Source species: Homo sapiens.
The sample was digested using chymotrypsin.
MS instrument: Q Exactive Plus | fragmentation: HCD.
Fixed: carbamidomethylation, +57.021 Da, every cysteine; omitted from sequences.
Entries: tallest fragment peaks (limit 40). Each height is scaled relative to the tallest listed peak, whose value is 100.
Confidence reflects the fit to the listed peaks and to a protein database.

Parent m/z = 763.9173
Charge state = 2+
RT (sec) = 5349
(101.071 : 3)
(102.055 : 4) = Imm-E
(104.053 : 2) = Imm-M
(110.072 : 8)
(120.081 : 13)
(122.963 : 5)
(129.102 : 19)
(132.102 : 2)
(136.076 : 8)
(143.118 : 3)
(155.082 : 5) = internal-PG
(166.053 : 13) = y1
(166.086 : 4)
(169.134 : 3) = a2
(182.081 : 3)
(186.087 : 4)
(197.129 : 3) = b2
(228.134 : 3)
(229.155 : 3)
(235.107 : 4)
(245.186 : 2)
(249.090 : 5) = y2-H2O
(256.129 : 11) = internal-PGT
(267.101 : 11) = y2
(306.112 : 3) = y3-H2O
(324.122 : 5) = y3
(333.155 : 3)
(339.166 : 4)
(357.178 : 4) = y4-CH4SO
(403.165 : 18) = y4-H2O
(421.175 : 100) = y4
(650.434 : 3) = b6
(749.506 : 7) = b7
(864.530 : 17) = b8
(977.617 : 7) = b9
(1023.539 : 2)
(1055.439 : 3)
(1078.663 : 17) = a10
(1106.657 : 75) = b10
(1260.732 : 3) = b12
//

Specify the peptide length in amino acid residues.
It contains 14 residues.

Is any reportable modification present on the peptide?
Yes. To be listed: oxidation on M14.

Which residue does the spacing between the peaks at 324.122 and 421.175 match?
Observed 97.053, residue mass 97.053, matched to proline (P).

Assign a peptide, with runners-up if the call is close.
1) VPRAILVDLEPGTM(+15.99) (prob. 99%)

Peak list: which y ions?
y1, y2, y3 and y4.

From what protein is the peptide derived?
Tubulin beta-3 chain (TUBB3, Q13509), residues 60 to 73; it is shared, with other genes numbering 3.

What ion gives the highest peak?
m/z 421.175 is labelled y4, which refers to the last 4 residues (PGTM), charge 1+.

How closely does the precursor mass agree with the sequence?
Theory gives m/z 763.9160; the error is then +1.7 ppm.